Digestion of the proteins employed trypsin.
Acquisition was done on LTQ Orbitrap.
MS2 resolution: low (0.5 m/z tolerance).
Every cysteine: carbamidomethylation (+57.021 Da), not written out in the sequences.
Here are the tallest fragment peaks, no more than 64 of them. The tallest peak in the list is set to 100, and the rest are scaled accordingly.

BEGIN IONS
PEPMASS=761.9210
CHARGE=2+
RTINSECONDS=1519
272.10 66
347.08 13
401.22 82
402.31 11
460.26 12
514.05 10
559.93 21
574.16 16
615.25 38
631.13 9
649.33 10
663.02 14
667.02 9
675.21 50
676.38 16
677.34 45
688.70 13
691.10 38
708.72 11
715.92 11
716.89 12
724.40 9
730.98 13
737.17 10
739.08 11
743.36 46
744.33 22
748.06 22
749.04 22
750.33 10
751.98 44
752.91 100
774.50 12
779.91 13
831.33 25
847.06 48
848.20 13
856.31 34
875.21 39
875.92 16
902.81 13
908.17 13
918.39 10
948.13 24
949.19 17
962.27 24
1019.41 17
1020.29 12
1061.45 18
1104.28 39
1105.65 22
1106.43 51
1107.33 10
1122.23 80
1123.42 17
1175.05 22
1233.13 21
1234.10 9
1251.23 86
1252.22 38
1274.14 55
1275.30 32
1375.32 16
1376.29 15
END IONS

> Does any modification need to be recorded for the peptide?
None to report.

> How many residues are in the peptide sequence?
Peptide length = 13 residues.

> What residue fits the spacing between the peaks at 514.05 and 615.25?
The gap amounts to 101.20; the matching residue is threonine (T) at residue mass 101.05.

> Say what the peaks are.
272.10 → y2
401.22 → y3
514.05 → y4
615.25 → y5
743.36 → y6
856.31 → y7
1019.41 → y8
1106.43 → y9
649.33 → b6-H2O
752.91 → p-H2O^2
402.31 → y3 13C
744.33 → y6 13C
1020.29 → y8 13C
1107.33 → y9 13C

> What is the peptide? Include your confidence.
LFGVSYIQTLEPR
Estimated confidence: confident

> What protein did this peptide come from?
LPS-assembly protein LptD (lptD, A0ABM9IRE3, Ralstonia pickettii), residues 567 to 579.

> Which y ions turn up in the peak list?
y2, y3, y4, y5, y6, y7, y8 and y9.

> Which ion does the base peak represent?
At m/z 752.91 the ion is p-H2O^2, which denotes the whole peptide after loss of water.